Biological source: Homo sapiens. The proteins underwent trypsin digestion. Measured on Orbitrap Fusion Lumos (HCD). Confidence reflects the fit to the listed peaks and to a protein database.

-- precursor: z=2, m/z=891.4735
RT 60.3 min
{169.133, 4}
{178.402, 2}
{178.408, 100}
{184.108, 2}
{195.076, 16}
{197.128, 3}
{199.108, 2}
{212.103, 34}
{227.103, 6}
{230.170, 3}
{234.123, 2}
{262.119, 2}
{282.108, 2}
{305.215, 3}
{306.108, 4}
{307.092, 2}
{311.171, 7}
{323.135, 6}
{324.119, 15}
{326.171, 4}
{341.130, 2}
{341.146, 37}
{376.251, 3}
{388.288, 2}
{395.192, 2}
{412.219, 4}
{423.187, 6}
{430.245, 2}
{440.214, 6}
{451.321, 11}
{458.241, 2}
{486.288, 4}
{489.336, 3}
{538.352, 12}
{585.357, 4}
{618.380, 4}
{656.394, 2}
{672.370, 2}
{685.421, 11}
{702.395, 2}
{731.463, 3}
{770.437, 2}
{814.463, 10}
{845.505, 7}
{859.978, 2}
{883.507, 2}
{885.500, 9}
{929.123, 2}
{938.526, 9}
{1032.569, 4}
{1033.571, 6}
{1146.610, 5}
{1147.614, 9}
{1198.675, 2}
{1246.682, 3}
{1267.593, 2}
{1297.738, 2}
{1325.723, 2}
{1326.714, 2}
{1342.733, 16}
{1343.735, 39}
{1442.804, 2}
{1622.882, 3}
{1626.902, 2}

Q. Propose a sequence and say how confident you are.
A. NPEVPVNFAEFSK[+304.2071] (prob. 99%)

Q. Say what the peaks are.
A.
341.146 b3
212.103 b2
1342.733 y9
195.076 b2-NH3
324.119 b3-NH3
538.352 y2
451.321 y1
685.421 y3
814.463 y4
885.500 y5
311.171 int. PVN
227.103 int. PE
423.187 b4-NH3
440.214 b4
323.135 b3-H2O
1146.610 y7
412.219 a4
1032.569 y6
326.171 int. PEV
169.133 int. VP-CO
305.215 whole tag
197.128 int. VP
458.241 int. PVNF
199.108 int. PE-CO
262.119 int. NF
184.108 a2
234.123 int. NF-CO

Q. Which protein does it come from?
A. High mobility group protein B3 (HMGB3, O15347), residues 31 to 43.